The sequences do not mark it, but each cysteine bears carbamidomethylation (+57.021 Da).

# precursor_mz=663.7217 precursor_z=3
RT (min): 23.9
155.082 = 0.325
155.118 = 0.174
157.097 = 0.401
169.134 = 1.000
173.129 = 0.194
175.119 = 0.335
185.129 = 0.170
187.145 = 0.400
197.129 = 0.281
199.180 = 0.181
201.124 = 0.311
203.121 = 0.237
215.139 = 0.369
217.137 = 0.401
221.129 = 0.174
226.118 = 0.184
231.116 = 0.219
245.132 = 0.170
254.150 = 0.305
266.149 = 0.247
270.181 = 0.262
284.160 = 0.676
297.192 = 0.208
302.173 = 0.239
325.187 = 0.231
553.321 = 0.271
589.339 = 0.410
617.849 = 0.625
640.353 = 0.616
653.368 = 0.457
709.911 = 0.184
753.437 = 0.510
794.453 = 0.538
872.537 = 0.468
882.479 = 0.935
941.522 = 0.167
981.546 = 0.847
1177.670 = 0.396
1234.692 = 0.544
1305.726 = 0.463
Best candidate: GVLSTLIAGPVVEISHQLR
Reliability: 99%
Chemical formula: C89H153N25O26
Theoretical neutral mass: 1988.1419 Da
Precursor error: +0.7 ppm
Backbone bonds with an ion: 12 of 18
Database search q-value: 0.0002
Protein's organism: Homo sapiens
Measured neutral mass: 1988.143 Da
Stretches of unproven order: G1-V2, S4-L6, P10-V11, H16-L18
Marked peaks:
int GP	155.082
b2+	157.097
int PV-CO	169.134
int LS-CO	173.129
y1+	175.119
int IA	185.129
int TL-CO	187.145
int PV	197.129
int LS	201.124
int TL	215.139
int AGP	226.118
int GPV	254.150
b3+	270.181
int LST-H2O	284.160
int LST	302.173
int AGPV	325.187
y4+	553.321
y10++	589.339
y11++	617.849
y5+	640.353
y12++	653.368
y13++	709.911
y6+	753.437
y7+	882.479
y8+	981.546
y10+	1177.670
y11+	1234.692
y12+	1305.726

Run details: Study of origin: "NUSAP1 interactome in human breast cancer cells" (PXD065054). The biological source of the sample is Homo sapiens. The sample: strain: MDA-MB-231; material: cell lysate; genotype: stable Flag-NUSAP1 expression; health: triple-negative breast cancer; treatment: MG132; dose: 10 µM; time: 6 h; extract: anti-Flag immunoprecipitation. Protease used: trypsin. Precursors were fragmented using HCD; instrument: Q Exactive HF.